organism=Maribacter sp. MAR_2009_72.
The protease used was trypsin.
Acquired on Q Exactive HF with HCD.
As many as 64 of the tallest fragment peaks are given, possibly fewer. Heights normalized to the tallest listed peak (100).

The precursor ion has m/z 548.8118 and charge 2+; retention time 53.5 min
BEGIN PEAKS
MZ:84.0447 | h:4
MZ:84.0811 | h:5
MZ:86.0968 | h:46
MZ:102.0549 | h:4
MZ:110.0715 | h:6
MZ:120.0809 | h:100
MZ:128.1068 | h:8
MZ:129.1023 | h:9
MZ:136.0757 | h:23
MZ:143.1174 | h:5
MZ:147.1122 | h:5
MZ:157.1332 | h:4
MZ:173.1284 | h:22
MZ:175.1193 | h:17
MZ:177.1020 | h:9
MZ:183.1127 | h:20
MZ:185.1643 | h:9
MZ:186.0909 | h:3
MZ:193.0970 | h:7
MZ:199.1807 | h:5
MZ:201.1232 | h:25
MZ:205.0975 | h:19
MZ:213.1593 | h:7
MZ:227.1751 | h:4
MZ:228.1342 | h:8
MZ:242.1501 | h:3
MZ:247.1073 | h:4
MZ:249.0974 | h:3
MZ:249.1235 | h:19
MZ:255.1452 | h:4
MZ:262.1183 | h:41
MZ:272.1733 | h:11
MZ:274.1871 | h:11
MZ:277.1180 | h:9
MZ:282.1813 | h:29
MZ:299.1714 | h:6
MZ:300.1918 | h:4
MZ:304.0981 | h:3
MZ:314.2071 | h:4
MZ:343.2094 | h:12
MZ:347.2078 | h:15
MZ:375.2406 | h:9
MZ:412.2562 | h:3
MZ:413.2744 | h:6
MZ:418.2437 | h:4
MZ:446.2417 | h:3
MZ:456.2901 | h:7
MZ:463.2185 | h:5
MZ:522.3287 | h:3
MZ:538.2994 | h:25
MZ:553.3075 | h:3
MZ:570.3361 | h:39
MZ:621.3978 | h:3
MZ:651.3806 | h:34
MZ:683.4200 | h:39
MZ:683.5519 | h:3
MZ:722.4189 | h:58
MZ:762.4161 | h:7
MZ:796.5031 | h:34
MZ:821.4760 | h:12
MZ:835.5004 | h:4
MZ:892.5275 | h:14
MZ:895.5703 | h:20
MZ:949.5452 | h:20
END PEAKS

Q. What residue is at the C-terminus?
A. Arginine, i.e. R.

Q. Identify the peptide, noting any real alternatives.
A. FGGLALYTVR
Estimated probability: 99%

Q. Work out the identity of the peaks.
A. 86.0968 -> L/I immonium; 120.0809 -> F immonium; 136.0757 -> Y immonium; 175.1193 -> y1; 177.1020 -> a2; 205.0975 -> b2; 228.1342 -> internal GGL; 242.1501 -> internal GLA; 262.1183 -> b3; 274.1871 -> y2; 299.1714 -> internal GGLA; 375.2406 -> y3; 418.2437 -> a5; 446.2417 -> b5; 538.2994 -> y4; 651.3806 -> y5; 722.4189 -> y6; 835.5004 -> y7; 892.5275 -> y8; 949.5452 -> y9
Probably mixed in: VTVLINLAPR, 2+, precursor 548.35. Ions: 201.1232 -> b2; 272.1733 -> y2; 300.1918 -> b3; 343.2094 -> y3; 413.2744 -> b4; 456.2901 -> y4; 570.3361 -> y5; 683.4200 -> y6; 796.5031 -> y7; 895.5703 -> y8